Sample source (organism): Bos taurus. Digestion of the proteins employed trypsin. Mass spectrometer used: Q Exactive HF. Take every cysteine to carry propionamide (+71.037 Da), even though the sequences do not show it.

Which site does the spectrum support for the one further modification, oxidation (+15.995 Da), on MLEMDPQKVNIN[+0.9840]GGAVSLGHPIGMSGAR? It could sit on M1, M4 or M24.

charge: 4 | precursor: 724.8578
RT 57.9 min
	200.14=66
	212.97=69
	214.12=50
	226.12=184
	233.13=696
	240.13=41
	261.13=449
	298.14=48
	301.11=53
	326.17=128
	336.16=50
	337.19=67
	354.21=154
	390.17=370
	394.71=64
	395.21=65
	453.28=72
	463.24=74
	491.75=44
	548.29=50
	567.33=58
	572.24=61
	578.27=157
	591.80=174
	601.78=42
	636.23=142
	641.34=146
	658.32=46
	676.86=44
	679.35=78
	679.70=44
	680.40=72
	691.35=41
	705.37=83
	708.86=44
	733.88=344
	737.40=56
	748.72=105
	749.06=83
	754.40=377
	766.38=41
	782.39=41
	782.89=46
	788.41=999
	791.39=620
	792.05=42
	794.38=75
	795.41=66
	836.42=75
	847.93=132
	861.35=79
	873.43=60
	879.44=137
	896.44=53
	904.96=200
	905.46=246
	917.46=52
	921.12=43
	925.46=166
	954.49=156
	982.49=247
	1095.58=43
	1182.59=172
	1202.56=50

The modification sits at M1, so the peptide is M[+15.9949]LEMDPQKVNIN[+0.9840]GGAVSLGHPIGMSGAR. The site that agrees with b3+ at 390.17 and y26+++ at 879.44 is M1 and not M4. Ion(s) b2+ at 261.13, y8+ at 788.41 and y17++ at 791.39: match for M1, no match for M24.

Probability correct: 0.99
Annotation: y6+ (578.27), y7+ (691.35), y8+ (788.41), y8++ (394.71), y9+ (925.46), y9++ (463.24), y10+ (982.49), y10++ (491.75), y11+ (1095.58), y11++ (548.29), y12+ (1182.59), y12++ (591.80), y13++ (641.34), y14++ (676.86), y15++ (705.37), y16++ (733.88), y17++ (791.39), y18++ (847.93), y19++ (904.96), y20++ (954.49), y21+++ (679.35), y23+++ (754.40), y26+++ (879.44), b2+ (261.13), b3+ (390.17), b5+ (636.23), b7+ (861.35), b10+ (1202.56), b10++ (601.78), b11++ (658.32), y17-H2O++ (782.39), y19-NH3++ (896.44), b3-CH4SO+ (326.17), b5-CH4SO+ (572.24), a2+ (233.13), precursor-CH4SO++++ (708.86), VN internal (214.12), PQ internal (226.12), N[+0.9840]GGA internal (301.11), PQK internal (354.21), PQKV internal (453.28), y17-H2O++ isotope (782.89), y19++ isotope (905.46)